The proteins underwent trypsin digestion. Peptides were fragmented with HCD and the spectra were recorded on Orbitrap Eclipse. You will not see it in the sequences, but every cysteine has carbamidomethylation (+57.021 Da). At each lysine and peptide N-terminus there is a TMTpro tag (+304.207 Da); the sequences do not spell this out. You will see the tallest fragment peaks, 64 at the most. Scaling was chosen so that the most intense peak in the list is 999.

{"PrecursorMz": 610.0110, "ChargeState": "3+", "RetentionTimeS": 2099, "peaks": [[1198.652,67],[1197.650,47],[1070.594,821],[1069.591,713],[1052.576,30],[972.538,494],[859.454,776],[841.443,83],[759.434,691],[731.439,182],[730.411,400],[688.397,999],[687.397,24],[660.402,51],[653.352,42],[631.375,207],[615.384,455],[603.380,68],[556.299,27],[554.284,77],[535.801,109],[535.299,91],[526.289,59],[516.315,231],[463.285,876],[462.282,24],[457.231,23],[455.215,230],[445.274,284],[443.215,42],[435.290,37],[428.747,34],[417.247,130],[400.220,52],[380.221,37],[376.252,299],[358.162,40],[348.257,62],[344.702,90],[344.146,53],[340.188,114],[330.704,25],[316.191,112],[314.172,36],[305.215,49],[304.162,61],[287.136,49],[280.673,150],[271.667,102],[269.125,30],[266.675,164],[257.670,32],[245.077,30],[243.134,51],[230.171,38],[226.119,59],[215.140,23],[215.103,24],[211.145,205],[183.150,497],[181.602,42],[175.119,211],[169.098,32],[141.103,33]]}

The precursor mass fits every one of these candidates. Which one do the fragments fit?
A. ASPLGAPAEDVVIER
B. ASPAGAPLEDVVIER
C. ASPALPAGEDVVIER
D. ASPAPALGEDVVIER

Candidate B: ASPAGAPLEDVVIER. Counting the matched b and y ions gives 9 for A, 16 for B, 11 for C and 11 for D.

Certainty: high
Assignments: {"y1": 175.119, "y2": 304.162, "y3": 417.247, "y4": 516.315, "y5": 615.384, "y6": 730.411, "y7": 859.454, "y8": 972.538, "y9": 1069.591, "y9++": 535.299, "y11": 1197.650, "b1": 376.252, "b2": 463.285, "b4": 631.375, "b5": 688.397, "b6": 759.434, "y2-NH3": 287.136, "y3-NH3": 400.220, "y7-H2O": 841.443, "y9-H2O++": 526.289, "b2-H2O": 445.274, "a1": 348.257, "a2": 435.290, "a4": 603.380, "a5": 660.402, "a6": 731.439, "internal PA-CO": 141.103, "internal PA": 169.098, "internal PL-CO": 183.150, "internal PL": 211.145, "internal DV": 215.103, "internal LE-CO": 215.140, "internal PAG": 226.119, "internal LE": 243.134, "internal ED": 245.077, "internal DVV": 314.172, "internal PLE": 340.188, "internal EDV": 344.146, "internal LED": 358.162, "internal EDVV": 443.215, "internal PLED": 455.215, "internal LEDV": 457.231, "internal PLEDV": 554.284, "internal PLEDVV": 653.352, "whole tag": 305.215, "y9++ isotope": 535.801, "y9 isotope": 1070.594, "y11 isotope": 1198.652}